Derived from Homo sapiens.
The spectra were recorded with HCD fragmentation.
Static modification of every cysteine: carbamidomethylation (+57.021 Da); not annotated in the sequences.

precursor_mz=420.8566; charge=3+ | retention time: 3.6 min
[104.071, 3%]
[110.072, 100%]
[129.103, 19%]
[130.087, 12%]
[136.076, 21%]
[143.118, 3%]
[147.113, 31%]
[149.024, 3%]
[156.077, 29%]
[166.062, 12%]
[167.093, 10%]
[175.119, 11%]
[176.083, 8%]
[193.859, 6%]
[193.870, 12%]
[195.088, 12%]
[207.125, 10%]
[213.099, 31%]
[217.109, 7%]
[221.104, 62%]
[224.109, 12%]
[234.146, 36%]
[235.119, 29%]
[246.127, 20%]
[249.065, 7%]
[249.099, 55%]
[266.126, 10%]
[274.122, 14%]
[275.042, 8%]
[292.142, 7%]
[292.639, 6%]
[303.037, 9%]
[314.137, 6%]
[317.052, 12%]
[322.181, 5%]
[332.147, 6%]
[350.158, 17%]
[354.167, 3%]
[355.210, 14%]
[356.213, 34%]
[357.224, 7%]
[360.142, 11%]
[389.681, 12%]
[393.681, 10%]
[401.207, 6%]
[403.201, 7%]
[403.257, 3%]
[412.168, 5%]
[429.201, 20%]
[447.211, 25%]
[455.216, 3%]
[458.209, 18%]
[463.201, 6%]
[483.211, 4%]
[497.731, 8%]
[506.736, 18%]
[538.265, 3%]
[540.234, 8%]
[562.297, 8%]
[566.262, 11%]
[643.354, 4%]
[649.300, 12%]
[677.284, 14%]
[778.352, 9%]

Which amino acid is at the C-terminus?
The residue is histidine (H).

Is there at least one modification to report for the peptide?
Yes. The peptide carries the following: cyclisation to pyroglutamate on the N-terminus.

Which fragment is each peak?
{"y1": 156.08, "y2": 213.10, "y3": 350.16, "y4": 447.21, "y4^2": 224.11, "y5^2": 292.64, "y7": 778.35, "y7^2": 389.68, "y8^2": 458.21, "y9^2": 506.74, "b2": 249.10, "b4": 483.21, "b5": 540.23, "y2-H2O": 195.09, "y3-H2O": 332.15, "y4-H2O": 429.20, "a2": 221.10, "a4": 455.22, "internal HP-CO": 207.13, "internal HP": 235.12, "internal PHG": 292.14, "internal PHGHH": 566.26, "Imm-H": 110.07}

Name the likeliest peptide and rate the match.
* (pyro)-QHPHGHHPHGH (confidence 99%)

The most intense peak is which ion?
Peak at m/z 110.072, assigned Imm-H: the immonium ion of histidine.